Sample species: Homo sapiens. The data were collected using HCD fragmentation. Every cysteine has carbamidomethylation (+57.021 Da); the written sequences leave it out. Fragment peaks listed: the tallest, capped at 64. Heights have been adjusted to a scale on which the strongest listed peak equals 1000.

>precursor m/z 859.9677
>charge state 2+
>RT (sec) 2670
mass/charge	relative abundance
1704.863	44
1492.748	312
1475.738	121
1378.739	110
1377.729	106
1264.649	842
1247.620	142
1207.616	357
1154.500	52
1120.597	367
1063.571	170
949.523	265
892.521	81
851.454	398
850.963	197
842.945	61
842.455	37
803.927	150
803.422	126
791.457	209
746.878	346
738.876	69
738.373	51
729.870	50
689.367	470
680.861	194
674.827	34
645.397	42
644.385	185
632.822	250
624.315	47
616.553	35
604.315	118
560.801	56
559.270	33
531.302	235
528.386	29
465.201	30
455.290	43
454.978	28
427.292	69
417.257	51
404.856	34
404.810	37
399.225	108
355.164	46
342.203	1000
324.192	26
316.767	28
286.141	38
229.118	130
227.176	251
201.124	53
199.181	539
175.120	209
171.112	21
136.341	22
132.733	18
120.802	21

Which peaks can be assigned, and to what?
y1 175.12, y3 417.26, y4 531.30, y5 644.39, y6 791.46, y8 949.52, y9 1063.57, y10 1120.60, y10^2 560.80, y11 1207.62, y11^2 604.32, y12 1264.65, y12^2 632.82, y13 1377.73, y13^2 689.37, y14 1492.75, y14^2 746.88, y15^2 803.42, b2 227.18, b3 342.20, b4 455.29, y12-NH3 1247.62, y12-NH3^2 624.32, y13-NH3^2 680.86, y14-NH3 1475.74, y14-NH3^2 738.37, b3-H2O 324.19, a2 199.18, a4 427.29, parent-H2O^2 850.96, parent-NH3^2 851.45, internal LG 171.11, internal ID-CO 201.12, internal ID 229.12, internal DLG 286.14, internal IDLG 399.23, y14-NH3^2+i 738.88, y15^2+i 803.93, y13+i 1378.74

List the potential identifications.
IIDLGSGNGTFLNNKR (0.99)

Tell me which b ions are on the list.
b2, b3 and b4.

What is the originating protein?
Smad nuclear-interacting protein 1 (SNIP1, Q8TAD8), residues 328 to 343.